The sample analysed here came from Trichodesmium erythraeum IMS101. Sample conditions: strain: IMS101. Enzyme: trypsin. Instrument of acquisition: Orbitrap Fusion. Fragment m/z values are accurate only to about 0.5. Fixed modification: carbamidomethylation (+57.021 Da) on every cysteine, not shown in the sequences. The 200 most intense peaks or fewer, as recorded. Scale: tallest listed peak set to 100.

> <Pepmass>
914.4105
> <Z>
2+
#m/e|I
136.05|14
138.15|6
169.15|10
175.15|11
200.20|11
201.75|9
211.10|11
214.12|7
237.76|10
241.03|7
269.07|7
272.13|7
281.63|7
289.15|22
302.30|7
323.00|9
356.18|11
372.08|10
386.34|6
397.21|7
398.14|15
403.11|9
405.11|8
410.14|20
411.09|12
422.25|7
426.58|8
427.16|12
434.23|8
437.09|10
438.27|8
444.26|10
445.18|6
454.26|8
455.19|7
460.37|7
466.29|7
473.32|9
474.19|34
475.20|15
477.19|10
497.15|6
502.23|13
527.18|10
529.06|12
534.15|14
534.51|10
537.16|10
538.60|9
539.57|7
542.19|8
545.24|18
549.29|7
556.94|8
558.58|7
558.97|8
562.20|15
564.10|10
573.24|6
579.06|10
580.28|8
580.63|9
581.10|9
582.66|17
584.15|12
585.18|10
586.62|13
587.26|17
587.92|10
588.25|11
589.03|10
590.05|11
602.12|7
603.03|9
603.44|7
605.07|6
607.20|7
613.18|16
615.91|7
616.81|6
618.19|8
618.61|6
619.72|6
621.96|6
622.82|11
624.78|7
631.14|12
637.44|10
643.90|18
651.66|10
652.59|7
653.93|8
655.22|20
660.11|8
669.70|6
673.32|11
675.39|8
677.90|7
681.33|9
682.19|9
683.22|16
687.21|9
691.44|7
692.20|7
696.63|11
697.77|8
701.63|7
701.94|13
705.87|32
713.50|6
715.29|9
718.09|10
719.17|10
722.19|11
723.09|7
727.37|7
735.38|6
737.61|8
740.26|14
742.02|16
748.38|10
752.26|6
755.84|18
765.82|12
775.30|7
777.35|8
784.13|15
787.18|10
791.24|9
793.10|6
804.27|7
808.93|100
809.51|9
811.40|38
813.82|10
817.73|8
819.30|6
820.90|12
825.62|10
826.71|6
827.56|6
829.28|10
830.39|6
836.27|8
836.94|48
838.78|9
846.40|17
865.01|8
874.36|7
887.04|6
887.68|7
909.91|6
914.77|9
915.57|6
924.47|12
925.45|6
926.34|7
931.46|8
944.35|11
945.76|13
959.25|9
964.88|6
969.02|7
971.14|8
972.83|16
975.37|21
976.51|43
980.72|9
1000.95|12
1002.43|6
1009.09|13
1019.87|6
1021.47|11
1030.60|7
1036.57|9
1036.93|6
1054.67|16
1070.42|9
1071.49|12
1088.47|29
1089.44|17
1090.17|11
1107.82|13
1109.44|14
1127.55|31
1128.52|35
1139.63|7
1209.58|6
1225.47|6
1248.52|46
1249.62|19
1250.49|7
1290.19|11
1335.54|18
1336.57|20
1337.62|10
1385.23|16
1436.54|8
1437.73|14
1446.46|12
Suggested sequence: YGGNTSCIEMQIANNR (secure)
Mods: only the fixed ones
Molecular formula: C73H118N24O27S2
Calculated monoisotopic mass: 1826.8040 Da
Explained intensity: 16%
Cleavages seen: 13 of 15
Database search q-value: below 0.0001
Protein match: Beta-lactamase-like (Tery_2865, Q110N6)
Organism: Trichodesmium erythraeum
Neutral mass: 1826.806 Da
Residues whose order the peaks leave open: Y1-G2, G3-N4
Ion assignments: y1 (175.15) | y2 (289.15) | y3 (403.11) | y4 (474.19) | y5 (587.26) | y6 (715.29) | y7 (846.40) | y8 (975.37) | y9 (1088.47) | y10 (1248.52) | y10^2 (624.78) | y11 (1335.54) | y12 (1436.54) | y14^2 (804.27) | b7 (740.26) | y2-NH3 (272.13) | y9-NH3 (1071.49) | b6-H2O (562.20) | b7-H2O (722.19) | b8-NH3 (836.27) | y9 M+1 (1089.44) | y10 M+1 (1249.62)